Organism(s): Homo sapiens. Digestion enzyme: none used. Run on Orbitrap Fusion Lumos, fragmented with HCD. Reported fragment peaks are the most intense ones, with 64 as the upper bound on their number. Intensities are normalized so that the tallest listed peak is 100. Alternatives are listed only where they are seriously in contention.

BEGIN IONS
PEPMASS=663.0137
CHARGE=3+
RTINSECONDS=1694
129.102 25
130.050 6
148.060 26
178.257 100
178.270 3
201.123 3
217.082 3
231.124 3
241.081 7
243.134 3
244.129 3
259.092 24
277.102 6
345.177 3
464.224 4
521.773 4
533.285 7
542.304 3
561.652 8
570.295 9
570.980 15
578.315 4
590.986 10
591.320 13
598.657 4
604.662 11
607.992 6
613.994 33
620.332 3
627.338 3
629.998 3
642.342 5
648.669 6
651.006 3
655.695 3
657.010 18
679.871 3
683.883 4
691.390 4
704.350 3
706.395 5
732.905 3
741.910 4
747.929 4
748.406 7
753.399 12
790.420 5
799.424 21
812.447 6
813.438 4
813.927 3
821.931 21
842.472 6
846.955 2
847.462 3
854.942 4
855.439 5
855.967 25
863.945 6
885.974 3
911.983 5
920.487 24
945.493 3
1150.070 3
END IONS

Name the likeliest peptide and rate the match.
TDKHFREKLQKADIEE (0.99)

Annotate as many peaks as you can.
148.060 y1, 855.967 b14²⁺, 920.487 b15²⁺, 259.092 y2-H2O, 799.424 b13²⁺, 821.931 y13²⁺, 657.010 precursor-H2O³⁺, 591.320 y14³⁺ iso1, 753.399 y12²⁺, 590.986 y14³⁺, 277.102 y2, 130.050 y1-H2O, 790.420 b13-H2O²⁺, 706.395 b11²⁺, 642.342 b10²⁺, 911.983 b15-NH3²⁺, 521.773 b8²⁺, 741.910 b12²⁺, 578.315 b9²⁺, 464.224 b4-H2O, 885.974 y14²⁺, 217.082 b2, 243.134 int. IE, 847.462 b14-NH3²⁺, 244.129 int. DK, 945.493 y8, 679.871 y11²⁺, 345.177 b3, 732.905 b12-H2O²⁺, 704.350 y6, 846.955 b14-H2O²⁺